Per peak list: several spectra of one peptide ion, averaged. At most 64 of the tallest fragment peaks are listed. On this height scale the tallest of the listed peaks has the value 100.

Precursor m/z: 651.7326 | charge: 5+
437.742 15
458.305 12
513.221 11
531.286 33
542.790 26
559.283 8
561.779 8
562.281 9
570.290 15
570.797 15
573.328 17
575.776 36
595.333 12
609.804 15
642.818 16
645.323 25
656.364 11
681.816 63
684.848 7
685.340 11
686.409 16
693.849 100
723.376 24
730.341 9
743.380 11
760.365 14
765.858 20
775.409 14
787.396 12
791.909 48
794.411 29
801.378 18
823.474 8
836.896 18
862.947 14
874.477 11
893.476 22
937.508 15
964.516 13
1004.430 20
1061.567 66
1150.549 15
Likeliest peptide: LHRPSPSPYDPDPAAAPVPATAGDGELFRPR
ID confidence: 90%
Modified residues: none
Chemical formula: C145H220N42O44
Intensity explained: 53%
Labelled peaks: 437.742 (y7^2); 513.221 (int PATAGD); 559.283 (y10^2); 575.776 (b10^2); 609.804 (y11^2); 645.323 (y12^2); 681.816 (b12^2); 684.848 (y13-18^2); 685.340 (y13-17^2); 693.849 (y13^2); 730.341 (b13^2); 743.380 (y14^2); 765.858 (b14^2); 775.409 (b7); 791.909 (y15^2); 801.378 (b15^2); 836.896 (b16^2); 862.947 (y17^2); 874.477 (y7); 1150.549 (b10)

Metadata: The sample originates from Zea mays. The peptide ions were fragmented by CID.